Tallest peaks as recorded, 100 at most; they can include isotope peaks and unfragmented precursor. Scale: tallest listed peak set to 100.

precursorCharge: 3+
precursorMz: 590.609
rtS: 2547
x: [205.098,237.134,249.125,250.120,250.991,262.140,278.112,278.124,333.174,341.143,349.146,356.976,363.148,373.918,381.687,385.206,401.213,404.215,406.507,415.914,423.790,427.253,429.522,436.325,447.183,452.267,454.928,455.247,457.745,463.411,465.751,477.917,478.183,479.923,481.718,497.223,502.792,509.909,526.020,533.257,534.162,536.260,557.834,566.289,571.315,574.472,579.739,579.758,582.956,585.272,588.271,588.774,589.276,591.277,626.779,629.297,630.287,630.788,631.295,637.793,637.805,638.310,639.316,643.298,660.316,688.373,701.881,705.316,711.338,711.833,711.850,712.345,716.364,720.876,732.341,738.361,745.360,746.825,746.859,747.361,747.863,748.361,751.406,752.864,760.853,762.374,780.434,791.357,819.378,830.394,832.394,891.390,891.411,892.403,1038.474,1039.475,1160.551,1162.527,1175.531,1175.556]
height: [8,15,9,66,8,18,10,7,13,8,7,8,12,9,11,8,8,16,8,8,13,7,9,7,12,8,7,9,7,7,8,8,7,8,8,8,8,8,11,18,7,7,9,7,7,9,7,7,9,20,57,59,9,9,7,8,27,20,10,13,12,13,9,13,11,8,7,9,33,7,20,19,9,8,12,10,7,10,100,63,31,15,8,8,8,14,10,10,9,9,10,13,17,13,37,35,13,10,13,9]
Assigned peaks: y2 +DK (262.140) | y3 +A (333.174) | y4 +A (404.215) | y5 +E (533.257) | y7 +TQ (762.374) | y7++ (381.687) | y8 +E (891.411) | y9 +F (1038.474) | y10 +H (1175.531) | y10++ (588.271) | y11++ +V (637.805) | y12++ +F (711.338) | y13++ +A (746.859) | b2 +(cam)-GY (278.112) | b3 +A (349.146) | b6 +FVH (732.341) | y6-H2O (643.298) | y10-NH3++ (579.758) | y11-NH3++ (629.297) | y14-H2O++ (819.378) | a2 (250.120) | y10++ iso1 (588.774) | y10++ iso2 (589.276) | y11++ iso1 (638.310) | y12++ iso1 (711.833) | y13++ iso1 (747.361) | y13++ iso2 (747.863) | y13++ iso3 (748.361) | y9 iso1 (1039.475)
Rank 1: (cam)-GYAFVHFETQEAADK - tentative
Measured neutral mass: 1768.805 Da

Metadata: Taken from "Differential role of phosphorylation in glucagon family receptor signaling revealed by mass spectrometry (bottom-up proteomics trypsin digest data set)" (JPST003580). Taxonomy: Homo sapiens. Experimental condition: strain: FreeStyle 293-F; material: cells; treatment: glucagon (1-29); dose: 1 µM; time: 10 min. The proteins had been digested by trypsin.